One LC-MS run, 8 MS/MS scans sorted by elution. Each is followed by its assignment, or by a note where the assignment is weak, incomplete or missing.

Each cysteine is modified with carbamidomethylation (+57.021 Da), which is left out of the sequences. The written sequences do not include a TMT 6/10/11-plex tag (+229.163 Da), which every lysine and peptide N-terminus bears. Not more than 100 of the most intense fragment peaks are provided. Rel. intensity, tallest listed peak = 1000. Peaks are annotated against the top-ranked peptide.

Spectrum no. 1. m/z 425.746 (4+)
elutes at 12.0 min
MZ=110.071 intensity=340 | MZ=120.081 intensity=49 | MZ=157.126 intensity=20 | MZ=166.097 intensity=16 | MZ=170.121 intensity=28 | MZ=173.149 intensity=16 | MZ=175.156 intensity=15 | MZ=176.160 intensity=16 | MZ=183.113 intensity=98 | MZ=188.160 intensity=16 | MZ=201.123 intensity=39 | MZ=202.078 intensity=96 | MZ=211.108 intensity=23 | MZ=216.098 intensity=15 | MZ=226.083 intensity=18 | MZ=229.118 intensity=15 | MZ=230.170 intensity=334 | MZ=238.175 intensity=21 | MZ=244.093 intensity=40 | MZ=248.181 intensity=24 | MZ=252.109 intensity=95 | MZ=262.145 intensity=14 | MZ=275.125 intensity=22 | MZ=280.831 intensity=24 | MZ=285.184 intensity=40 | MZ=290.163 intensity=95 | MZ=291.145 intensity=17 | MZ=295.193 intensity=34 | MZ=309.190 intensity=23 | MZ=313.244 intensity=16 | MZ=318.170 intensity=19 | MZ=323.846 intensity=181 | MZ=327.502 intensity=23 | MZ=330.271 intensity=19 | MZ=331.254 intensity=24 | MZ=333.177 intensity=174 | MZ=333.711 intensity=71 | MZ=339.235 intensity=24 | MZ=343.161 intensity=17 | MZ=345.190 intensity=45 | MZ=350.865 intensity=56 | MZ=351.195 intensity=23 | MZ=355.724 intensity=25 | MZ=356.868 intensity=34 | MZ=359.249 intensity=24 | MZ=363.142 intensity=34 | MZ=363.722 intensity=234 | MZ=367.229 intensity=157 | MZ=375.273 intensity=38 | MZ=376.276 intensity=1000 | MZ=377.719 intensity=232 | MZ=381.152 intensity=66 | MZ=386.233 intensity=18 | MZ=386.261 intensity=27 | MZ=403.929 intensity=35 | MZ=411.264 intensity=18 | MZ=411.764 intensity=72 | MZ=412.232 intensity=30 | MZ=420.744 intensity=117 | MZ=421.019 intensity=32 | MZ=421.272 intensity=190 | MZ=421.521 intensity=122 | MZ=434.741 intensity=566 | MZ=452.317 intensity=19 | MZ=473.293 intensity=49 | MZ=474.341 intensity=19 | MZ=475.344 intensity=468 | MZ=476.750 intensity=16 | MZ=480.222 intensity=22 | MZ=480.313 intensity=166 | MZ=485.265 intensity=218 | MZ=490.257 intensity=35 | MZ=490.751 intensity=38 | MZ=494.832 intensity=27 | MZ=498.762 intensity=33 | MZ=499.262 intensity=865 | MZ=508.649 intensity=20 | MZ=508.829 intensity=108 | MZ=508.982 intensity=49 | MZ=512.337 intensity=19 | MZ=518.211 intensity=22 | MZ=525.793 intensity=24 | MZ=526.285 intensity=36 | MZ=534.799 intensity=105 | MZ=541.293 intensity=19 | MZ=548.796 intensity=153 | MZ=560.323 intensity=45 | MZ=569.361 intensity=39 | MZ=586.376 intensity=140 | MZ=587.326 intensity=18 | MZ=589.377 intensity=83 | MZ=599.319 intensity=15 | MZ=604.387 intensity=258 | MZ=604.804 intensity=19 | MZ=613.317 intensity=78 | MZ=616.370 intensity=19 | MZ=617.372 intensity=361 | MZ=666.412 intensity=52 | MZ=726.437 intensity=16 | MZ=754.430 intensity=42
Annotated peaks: 376.276 = y1, 475.344 = y2, 238.175 = y2²⁺, 604.387 = y3, 367.229 = b1, 480.313 = b2, 617.372 = b3, 309.190 = b3²⁺, 754.430 = b4, 377.719 = b4²⁺, 434.741 = b5²⁺, 290.163 = b5³⁺, 499.262 = b6²⁺, 333.177 = b6³⁺, 548.796 = b7²⁺, 613.317 = b8²⁺, 359.249 = y1-NH3, 586.376 = y3-H2O, 490.257 = b6-H2O²⁺, 490.751 = b6-NH3²⁺, 604.804 = b8-NH3²⁺, 339.235 = a1, 452.317 = a2, 589.377 = a3, 726.437 = a4, 201.123 = internal-EV-CO, 211.108 = internal-EV-H2O, 216.098 = internal-NE-CO, 226.083 = internal-NE-H2O, 229.118 = internal-EV, 244.093 = internal-NE, 252.109 = internal-HN, 275.125 = internal-HH, 343.161 = internal-NEV, 363.142 = internal-HNE-H2O, 381.152 = internal-HNE, 480.222 = internal-HNEV, 518.211 = internal-HHNE, 110.071 = imm H, 230.170 = whole tag
Matches:
1. HLHHNEVEVK 0.99

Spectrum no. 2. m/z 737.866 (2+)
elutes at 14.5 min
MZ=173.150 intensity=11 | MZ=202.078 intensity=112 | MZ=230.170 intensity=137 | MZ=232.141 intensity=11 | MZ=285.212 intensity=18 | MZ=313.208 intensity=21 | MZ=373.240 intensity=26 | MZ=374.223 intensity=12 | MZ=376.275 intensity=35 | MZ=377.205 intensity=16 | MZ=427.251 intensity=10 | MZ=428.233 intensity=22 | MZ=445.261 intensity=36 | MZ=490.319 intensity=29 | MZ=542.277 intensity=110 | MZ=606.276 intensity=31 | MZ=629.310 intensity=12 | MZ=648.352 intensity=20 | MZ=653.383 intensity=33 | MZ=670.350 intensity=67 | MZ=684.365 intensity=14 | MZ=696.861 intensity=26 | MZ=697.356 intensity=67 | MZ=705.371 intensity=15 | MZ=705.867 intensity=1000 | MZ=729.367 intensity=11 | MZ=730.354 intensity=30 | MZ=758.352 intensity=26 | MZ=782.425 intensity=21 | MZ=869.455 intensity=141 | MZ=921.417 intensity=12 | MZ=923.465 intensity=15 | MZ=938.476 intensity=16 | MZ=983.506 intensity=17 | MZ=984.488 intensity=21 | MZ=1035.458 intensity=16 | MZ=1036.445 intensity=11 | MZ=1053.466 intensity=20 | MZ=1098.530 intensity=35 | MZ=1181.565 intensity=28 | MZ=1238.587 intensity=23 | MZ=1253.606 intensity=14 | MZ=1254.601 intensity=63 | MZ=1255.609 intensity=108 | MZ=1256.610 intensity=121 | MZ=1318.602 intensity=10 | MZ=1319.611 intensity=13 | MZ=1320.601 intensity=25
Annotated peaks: 376.275 = y1, 490.319 = y2, 653.383 = y3, 782.425 = y4, 869.455 = y5, 984.488 = y6, 1098.530 = y7, 377.205 = b1, 606.276 = b3, 427.251 = b2-CH4SO, 542.277 = b3-CH4SO, 629.310 = b4-CH4SO, 758.352 = b5-CH4SO, 921.417 = b6-CH4SO, 1035.458 = b7-CH4SO, 705.867 = prec-CH4SO²⁺, 230.170 = whole tag
Matches:
1. M(ox)NN(deam)SEYNK 0.75
2. M(ox)N(deam)NSEYNK 0.10
These differ only in where the modification sits.

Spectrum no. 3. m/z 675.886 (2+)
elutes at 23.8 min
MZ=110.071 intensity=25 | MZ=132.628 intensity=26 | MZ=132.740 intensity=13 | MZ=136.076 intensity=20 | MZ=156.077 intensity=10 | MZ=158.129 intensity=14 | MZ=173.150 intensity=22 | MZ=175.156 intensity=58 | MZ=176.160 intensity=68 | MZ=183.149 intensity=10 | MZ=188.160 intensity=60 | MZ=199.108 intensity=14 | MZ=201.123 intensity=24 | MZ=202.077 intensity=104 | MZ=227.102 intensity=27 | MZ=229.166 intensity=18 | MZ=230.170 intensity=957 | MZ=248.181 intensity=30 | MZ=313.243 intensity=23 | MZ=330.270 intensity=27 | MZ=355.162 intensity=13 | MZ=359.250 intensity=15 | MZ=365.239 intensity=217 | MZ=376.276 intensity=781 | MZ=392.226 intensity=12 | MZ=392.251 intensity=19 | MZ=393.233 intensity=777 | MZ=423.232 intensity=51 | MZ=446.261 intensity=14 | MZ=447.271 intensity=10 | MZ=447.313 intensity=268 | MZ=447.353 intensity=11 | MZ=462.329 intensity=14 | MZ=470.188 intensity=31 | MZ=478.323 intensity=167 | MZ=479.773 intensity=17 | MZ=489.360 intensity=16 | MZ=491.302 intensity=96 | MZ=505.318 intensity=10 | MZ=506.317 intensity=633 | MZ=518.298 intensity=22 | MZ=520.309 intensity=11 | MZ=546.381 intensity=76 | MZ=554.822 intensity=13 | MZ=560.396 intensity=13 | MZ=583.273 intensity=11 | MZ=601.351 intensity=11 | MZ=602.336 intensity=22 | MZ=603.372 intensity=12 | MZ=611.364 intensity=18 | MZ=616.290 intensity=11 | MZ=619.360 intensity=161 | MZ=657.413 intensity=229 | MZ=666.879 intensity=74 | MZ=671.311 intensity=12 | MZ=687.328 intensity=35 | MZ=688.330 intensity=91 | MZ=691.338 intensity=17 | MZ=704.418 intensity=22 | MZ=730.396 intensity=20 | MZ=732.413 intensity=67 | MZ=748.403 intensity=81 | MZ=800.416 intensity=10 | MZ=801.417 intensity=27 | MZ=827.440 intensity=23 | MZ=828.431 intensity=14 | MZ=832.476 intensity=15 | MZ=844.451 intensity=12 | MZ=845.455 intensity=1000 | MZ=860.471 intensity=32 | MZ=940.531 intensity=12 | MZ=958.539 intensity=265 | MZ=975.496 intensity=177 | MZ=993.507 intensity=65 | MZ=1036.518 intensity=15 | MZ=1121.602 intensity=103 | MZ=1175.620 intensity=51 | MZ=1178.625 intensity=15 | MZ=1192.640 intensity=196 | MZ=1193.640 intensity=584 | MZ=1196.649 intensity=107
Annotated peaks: 376.276 = y1, 491.302 = y2, 619.360 = y3, 748.403 = y4, 845.455 = y5, 423.232 = y5²⁺, 958.539 = y6, 479.773 = y6²⁺, 393.233 = b1, 506.317 = b2, 603.372 = b3, 732.413 = b4, 860.471 = b5, 975.496 = b6, 359.250 = y1-NH3, 601.351 = y3-H2O, 602.336 = y3-NH3, 730.396 = y4-H2O, 827.440 = y5-H2O, 828.431 = y5-NH3, 940.531 = y6-H2O, 365.239 = a1, 478.323 = a2, 704.418 = a4, 832.476 = a5, 666.879 = prec-H2O²⁺, 199.108 = internal-PE-CO, 227.102 = internal-PE, 355.162 = internal-PEQ, 470.188 = internal-PEQD, 136.076 = imm Y, 230.170 = whole tag
Matches:
1. YLPEQDK 0.99

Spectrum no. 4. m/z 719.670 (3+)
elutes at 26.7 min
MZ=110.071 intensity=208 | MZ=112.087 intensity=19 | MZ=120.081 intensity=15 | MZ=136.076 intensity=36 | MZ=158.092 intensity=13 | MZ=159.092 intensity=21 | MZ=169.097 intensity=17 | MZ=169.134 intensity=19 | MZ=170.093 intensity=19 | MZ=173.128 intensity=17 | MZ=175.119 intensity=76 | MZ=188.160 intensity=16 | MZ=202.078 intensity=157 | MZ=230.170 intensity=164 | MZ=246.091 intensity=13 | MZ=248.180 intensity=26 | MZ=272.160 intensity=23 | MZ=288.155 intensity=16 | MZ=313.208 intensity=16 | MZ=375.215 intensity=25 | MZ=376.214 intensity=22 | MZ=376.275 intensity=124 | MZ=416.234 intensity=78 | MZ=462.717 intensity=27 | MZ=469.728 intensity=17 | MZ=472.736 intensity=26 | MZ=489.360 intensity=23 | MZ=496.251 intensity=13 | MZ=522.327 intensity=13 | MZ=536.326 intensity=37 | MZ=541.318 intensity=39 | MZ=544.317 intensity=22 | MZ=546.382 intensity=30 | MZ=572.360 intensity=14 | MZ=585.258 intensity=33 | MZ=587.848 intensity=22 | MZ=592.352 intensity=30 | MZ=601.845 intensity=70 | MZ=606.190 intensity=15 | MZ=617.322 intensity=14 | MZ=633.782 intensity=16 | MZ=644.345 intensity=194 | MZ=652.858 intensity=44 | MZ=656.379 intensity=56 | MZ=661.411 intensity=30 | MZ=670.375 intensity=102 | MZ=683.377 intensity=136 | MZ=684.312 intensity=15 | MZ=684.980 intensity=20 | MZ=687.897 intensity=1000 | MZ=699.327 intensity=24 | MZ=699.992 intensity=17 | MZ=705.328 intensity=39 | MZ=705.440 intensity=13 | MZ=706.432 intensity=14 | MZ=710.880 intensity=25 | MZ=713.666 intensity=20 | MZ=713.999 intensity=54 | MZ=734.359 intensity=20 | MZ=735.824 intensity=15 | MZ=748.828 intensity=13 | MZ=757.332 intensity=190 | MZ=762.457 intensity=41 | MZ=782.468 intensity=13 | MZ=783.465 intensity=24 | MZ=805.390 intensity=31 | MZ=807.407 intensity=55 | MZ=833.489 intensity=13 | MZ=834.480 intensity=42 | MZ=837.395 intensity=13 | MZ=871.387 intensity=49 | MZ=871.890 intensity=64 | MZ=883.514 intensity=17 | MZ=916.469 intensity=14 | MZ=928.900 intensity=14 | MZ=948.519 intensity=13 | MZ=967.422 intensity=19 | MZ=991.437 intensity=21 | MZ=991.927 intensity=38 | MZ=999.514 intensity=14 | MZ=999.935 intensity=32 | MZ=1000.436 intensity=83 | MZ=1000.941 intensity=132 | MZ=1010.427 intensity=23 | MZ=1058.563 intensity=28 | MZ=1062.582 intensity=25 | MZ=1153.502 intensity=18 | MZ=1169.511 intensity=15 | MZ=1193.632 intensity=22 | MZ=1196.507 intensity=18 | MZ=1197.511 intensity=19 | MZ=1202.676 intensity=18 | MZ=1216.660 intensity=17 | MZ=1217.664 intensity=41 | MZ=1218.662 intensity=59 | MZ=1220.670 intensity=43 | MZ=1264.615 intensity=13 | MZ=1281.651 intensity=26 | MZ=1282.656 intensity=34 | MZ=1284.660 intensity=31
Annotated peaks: 175.119 = y1, 496.251 = y4, 734.359 = y6, 805.390 = y7, 757.332 = y12²⁺, 871.387 = y14²⁺, 928.900 = y15²⁺, 416.234 = b2, 644.345 = b4, 807.407 = b5, 472.736 = b6²⁺, 158.092 = y1-NH3, 1010.427 = y9-NH3, 1196.507 = y10-NH3, 713.666 = prec-H2O³⁺, 713.999 = prec-NH3³⁺, 110.071 = imm H, 112.087 = imm R-NH3, 136.076 = imm Y, 159.092 = imm W, 230.170 = whole tag, 871.890 = y14²⁺+i, 1197.511 = y10-NH3+i
Matches:
1. ADIDYHWAEAHTTYGR with a sodium ion in place of a proton (+21.982 Da) (unlocalised) 0.90

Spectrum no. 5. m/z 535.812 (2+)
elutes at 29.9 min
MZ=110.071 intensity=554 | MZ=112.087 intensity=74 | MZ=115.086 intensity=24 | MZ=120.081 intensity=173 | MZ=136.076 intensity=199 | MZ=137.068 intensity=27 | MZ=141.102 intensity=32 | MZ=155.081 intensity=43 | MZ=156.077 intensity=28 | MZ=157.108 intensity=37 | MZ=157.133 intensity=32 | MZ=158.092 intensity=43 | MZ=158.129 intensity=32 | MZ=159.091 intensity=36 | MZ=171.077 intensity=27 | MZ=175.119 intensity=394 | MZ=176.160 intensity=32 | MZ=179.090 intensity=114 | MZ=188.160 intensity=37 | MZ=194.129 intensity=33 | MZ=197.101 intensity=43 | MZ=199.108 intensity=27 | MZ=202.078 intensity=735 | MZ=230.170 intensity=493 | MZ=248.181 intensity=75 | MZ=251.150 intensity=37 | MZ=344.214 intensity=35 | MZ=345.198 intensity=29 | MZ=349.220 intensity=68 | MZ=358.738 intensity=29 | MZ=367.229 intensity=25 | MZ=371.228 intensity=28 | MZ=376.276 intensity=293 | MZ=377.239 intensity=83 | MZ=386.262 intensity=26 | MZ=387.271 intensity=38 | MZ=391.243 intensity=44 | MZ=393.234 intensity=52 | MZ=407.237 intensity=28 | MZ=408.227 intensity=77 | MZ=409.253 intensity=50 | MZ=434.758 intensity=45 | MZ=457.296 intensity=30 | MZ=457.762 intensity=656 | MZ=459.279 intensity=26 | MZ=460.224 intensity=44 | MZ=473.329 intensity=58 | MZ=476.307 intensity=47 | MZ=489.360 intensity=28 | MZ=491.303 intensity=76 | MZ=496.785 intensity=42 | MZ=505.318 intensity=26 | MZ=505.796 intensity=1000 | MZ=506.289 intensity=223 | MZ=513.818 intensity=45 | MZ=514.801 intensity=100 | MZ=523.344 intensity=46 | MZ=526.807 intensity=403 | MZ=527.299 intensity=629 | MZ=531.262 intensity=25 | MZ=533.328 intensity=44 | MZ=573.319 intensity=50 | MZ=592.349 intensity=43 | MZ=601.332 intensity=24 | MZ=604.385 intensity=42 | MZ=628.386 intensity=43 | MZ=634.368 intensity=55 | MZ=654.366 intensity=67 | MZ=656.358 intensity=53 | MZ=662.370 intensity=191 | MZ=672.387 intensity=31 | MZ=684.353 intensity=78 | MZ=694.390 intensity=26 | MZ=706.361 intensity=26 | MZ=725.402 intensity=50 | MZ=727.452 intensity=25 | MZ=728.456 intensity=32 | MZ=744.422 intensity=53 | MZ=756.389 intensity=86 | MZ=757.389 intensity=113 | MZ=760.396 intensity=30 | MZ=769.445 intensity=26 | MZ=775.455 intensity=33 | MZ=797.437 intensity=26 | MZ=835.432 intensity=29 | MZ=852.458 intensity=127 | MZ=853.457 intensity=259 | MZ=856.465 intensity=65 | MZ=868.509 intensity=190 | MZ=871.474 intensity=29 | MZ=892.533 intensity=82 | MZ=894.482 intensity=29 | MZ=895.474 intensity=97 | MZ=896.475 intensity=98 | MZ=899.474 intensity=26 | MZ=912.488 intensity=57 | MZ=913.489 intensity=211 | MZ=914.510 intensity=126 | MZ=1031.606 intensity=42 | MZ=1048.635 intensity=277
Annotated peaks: 175.119 = y1, 387.271 = y3, 694.390 = y6, 377.239 = b1, 476.307 = b2, 533.328 = b3, 684.353 = b4, 797.437 = b5, 157.108 = y1-H2O, 158.092 = y1-NH3, 656.358 = a4, 769.445 = a5, 526.807 = prec-H2O²⁺, 527.299 = prec-NH3²⁺, 112.087 = imm R-NH3, 120.081 = imm F, 230.170 = whole tag
Matches:
1. FVGEIVR with a sodium ion in place of a proton (+21.982 Da); the site is not settled 0.60

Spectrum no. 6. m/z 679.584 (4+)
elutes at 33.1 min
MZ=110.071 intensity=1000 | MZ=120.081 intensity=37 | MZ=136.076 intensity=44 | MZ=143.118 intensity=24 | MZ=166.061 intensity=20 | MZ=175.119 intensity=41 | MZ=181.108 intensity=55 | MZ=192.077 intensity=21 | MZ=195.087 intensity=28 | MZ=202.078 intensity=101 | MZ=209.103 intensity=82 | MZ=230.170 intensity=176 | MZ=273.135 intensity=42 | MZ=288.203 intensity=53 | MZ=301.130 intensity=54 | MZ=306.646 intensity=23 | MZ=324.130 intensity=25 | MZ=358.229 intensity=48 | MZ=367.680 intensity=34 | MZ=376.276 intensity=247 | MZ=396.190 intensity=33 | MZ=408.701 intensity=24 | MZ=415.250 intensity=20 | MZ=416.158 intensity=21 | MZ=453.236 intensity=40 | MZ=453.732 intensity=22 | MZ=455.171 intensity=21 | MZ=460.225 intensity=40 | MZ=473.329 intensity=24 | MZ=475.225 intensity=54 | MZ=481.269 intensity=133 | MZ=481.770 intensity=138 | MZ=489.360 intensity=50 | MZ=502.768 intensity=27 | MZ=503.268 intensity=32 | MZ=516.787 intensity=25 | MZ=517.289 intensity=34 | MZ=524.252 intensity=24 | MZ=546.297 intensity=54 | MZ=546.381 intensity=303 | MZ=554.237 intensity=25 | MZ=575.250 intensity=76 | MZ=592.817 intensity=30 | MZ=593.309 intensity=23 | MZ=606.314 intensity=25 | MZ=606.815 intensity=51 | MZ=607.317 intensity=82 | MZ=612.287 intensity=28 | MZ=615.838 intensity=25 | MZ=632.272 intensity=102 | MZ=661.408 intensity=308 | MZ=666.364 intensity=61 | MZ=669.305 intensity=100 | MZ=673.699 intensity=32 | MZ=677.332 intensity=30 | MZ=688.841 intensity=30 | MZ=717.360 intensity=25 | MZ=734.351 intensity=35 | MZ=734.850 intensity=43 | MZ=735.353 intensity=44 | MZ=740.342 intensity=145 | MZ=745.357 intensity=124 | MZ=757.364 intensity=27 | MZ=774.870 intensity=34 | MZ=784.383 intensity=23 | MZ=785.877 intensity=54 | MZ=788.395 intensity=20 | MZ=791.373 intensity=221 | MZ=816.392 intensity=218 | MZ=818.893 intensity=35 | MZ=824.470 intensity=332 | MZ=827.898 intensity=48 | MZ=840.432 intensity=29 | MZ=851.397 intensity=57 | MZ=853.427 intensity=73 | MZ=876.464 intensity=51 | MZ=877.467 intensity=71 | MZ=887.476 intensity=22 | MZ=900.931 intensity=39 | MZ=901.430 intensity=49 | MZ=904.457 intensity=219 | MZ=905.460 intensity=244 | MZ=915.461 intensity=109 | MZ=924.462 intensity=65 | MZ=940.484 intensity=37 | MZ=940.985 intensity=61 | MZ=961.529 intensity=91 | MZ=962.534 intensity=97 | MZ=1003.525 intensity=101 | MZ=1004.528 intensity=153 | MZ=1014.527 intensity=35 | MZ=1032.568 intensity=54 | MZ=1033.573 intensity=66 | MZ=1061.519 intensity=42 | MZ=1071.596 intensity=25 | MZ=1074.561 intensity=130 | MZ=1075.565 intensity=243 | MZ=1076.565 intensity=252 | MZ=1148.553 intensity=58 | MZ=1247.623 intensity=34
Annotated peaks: 175.119 = y1, 475.225 = y4, 612.287 = y5, 306.646 = y5²⁺, 669.305 = y6, 740.342 = y7, 853.427 = y8, 924.462 = y9, 1061.519 = y10, 1148.553 = y11, 1247.623 = y12, 688.841 = y13²⁺, 757.364 = y14²⁺, 785.877 = y15²⁺, 524.252 = y15³⁺, 851.397 = y16²⁺, 900.931 = y17²⁺, 460.225 = b2, 575.250 = b3, 632.272 = b4, 745.357 = b5, 816.392 = b6, 915.461 = b7, 1014.527 = b8, 734.850 = b12²⁺, 784.383 = b13²⁺, 827.898 = b14²⁺, 453.732 = y9-H2O²⁺, 818.893 = b14-H2O²⁺, 717.360 = a5, 788.395 = a6, 324.130 = internal-GHE, 455.171 = internal-MGHE, 110.071 = imm H, 230.170 = whole tag, 735.353 = b12²⁺+i, 901.430 = y17²⁺+i
Matches:
1. N(deam)DN(deam)GLAVVMGHEVSHALAGHGNER 0.95

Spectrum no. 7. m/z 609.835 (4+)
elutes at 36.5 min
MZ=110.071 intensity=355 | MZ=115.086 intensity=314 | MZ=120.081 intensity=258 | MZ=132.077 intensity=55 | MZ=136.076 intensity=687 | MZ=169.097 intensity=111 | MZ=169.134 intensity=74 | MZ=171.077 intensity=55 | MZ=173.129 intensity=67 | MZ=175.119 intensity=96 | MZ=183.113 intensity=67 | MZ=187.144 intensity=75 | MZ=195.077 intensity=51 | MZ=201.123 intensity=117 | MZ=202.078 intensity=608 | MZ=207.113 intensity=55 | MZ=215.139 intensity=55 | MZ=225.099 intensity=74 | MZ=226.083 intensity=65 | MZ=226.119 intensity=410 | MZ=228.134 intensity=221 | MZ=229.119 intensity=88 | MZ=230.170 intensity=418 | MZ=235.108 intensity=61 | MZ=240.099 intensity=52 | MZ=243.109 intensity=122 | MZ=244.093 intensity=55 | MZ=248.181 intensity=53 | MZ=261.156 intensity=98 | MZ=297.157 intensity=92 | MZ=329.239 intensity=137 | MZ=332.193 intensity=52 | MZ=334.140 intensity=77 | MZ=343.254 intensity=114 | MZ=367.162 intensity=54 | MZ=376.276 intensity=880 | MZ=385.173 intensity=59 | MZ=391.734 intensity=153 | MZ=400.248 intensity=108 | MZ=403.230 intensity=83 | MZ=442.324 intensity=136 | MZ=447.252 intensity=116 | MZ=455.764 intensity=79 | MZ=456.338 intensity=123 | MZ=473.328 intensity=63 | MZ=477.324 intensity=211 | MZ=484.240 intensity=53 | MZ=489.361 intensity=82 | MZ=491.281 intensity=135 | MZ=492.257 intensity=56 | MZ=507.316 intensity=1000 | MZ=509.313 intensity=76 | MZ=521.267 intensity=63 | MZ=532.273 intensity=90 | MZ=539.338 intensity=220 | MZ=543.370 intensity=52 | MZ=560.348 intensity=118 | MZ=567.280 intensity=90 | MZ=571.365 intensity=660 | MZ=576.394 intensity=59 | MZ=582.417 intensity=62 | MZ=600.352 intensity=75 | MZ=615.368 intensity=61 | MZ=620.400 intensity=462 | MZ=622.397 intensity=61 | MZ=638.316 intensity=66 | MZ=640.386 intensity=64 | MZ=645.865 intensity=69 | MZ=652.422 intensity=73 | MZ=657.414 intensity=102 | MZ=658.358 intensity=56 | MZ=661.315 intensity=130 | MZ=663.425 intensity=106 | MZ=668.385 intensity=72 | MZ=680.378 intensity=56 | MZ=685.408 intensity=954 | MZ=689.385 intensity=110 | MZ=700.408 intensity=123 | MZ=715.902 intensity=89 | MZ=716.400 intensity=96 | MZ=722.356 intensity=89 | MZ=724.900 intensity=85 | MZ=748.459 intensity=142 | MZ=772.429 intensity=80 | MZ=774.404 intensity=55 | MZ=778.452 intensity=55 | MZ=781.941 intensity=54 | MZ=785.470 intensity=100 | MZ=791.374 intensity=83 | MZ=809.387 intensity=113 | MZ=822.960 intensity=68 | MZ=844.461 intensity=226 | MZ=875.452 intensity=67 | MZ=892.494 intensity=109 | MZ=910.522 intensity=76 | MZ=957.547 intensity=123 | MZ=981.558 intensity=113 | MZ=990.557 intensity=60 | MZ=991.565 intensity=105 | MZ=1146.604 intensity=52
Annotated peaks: 376.276 = y1, 507.316 = y2, 620.400 = y3, 748.459 = y4, 329.239 = b1, 442.324 = b2, 571.365 = b3, 685.408 = b4, 910.522 = b6, 981.558 = b7, 668.385 = b4-NH3, 543.370 = a3, 657.414 = a4, 297.157 = internal-PQA, 136.076 = imm Y, 230.170 = whole tag
Matches:
1. VLENPQAYTSIN(deam)QQIMK 0.70
2. VLENPQAYTSINQ(deam)QIMK 0.15

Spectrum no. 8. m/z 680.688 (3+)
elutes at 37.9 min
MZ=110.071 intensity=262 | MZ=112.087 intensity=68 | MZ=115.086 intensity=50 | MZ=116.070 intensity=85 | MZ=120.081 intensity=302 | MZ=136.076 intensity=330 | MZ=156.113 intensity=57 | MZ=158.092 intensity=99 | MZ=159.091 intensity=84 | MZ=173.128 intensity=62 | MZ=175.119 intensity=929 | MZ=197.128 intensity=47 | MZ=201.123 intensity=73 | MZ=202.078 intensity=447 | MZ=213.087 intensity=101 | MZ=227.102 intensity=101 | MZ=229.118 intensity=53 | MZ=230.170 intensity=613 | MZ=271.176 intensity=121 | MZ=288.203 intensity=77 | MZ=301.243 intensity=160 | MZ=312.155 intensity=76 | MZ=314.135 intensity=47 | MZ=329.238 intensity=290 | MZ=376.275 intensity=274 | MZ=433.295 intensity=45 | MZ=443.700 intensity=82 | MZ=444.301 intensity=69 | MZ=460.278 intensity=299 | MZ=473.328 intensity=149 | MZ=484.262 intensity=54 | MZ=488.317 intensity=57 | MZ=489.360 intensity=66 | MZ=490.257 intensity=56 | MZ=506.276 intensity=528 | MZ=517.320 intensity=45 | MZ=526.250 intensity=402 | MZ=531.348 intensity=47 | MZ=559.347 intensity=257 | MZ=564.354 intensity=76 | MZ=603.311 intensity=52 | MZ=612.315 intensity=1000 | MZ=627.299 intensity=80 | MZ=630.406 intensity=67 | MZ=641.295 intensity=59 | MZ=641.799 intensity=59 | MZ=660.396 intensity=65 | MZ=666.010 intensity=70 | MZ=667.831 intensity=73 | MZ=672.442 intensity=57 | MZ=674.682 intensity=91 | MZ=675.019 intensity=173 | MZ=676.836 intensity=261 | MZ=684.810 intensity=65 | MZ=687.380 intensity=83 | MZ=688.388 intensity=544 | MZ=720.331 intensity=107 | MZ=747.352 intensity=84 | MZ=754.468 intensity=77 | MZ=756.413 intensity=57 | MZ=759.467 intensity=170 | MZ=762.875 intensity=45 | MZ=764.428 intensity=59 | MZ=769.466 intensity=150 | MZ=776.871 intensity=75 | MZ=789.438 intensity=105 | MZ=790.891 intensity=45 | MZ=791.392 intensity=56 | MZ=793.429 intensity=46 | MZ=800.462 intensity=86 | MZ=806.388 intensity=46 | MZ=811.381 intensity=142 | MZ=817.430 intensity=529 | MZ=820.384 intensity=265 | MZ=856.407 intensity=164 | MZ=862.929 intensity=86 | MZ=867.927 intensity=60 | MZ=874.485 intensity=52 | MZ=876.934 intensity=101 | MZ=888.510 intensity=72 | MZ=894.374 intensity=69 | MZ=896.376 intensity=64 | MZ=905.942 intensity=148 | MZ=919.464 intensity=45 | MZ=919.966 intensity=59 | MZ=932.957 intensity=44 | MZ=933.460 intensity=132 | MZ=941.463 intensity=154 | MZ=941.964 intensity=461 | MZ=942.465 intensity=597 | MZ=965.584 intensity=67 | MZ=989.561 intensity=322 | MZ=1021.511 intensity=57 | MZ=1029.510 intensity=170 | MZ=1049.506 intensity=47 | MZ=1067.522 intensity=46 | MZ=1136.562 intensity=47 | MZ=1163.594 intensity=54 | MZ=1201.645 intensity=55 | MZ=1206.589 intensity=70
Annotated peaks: 175.119 = y1, 288.203 = y2, 488.317 = y4, 672.442 = y6, 759.467 = y7, 888.510 = y8, 989.561 = y9, 612.315 = y11²⁺, 676.836 = y12²⁺, 790.891 = y14²⁺, 856.407 = y15²⁺, 329.238 = b1, 460.278 = b2, 559.347 = b3, 688.388 = b4, 817.430 = b5, 158.092 = y1-NH3, 271.176 = y2-NH3, 1206.589 = y11-NH3, 603.311 = y11-H2O²⁺, 667.831 = y12-H2O²⁺, 301.243 = a1, 531.348 = a3, 660.396 = a4, 789.438 = a5, 674.682 = prec-H2O³⁺, 112.087 = imm R-NH3, 230.170 = whole tag, 675.019 = prec-H2O³⁺+i, 791.392 = y14²⁺+i
Matches:
1. VMVEEPDTESAISILR + a sodium ion in place of a proton (+21.982 Da) (site open) 0.90

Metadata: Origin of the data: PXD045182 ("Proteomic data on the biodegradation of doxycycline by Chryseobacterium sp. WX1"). Source species: Chryseobacterium sp. P567. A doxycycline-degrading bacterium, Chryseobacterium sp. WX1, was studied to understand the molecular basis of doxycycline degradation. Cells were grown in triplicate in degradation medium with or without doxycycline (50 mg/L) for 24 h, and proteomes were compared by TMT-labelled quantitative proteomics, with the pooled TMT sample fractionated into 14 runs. The peptides result from digestion with trypsin. Recorded with HCD fragmentation (instrument: Orbitrap Exploris 480).